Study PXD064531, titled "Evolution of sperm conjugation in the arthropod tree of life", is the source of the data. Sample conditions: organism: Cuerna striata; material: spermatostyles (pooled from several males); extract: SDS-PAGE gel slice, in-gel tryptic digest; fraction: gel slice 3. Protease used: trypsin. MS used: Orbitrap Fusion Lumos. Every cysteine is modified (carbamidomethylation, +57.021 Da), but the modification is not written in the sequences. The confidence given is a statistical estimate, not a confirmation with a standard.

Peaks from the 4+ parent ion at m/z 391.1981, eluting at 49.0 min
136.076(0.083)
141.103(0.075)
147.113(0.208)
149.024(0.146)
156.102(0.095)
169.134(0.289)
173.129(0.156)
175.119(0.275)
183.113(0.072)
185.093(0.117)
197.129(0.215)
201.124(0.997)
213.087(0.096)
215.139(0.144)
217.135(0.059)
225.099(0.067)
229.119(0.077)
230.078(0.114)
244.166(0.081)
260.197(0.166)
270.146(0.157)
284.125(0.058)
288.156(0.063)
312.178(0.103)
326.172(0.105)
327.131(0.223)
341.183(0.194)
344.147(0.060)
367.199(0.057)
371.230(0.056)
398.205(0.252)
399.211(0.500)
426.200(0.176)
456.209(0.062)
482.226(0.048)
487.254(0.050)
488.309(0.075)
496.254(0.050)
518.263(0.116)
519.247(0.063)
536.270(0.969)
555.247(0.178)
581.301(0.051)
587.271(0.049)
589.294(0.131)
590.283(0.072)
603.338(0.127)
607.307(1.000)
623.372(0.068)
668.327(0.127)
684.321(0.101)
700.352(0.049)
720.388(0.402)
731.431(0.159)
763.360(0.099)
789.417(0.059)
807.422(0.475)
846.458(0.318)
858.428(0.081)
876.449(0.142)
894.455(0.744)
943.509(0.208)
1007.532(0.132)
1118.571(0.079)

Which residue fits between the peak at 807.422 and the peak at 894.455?
The observed gap, 87.033, agrees with the residue mass of serine (S), 87.032.

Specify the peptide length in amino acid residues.
Residues: 15.

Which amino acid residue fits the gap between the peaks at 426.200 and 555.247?
Observed difference: 129.047. Matching residue: glutamate (E). Residue mass: 129.043.

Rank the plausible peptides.
1) GGDPVELSSLAHSHR (prob. 99%)

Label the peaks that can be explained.
- 175.12: y1
- 312.18: y2
- 399.21: y3
- 536.27: y4
- 607.31: y5
- 720.39: y6
- 807.42: y7
- 894.46: y8
- 1007.53: y9
- 230.08: b3
- 327.13: b4
- 426.20: b5
- 555.25: b6
- 668.33: b7
- 518.26: y4-18
- 519.25: y4-17
- 589.29: y5-18
- 590.28: y5-17
- 789.42: y7-18
- 876.45: y8-18
- 1118.57: y10-18
- 398.21: a5
- 169.13: internal PV-28
- 173.13: internal LS-28
- 183.11: internal LS-18
- 185.09: internal DP-28
- 197.13: internal PV
- 201.12: internal LS
- 213.09: internal DP
- 225.10: internal HS
- 229.12: internal VE
- 270.15: internal LSS-18
- 288.16: internal LSS
- 326.17: internal PVE

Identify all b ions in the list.
b3, b4, b5, b6 and b7.

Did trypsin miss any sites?
The peptide contains none.

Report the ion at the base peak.
m/z 607.307 represents y5, namely the last 5 residues (AHSHR), charge 1+.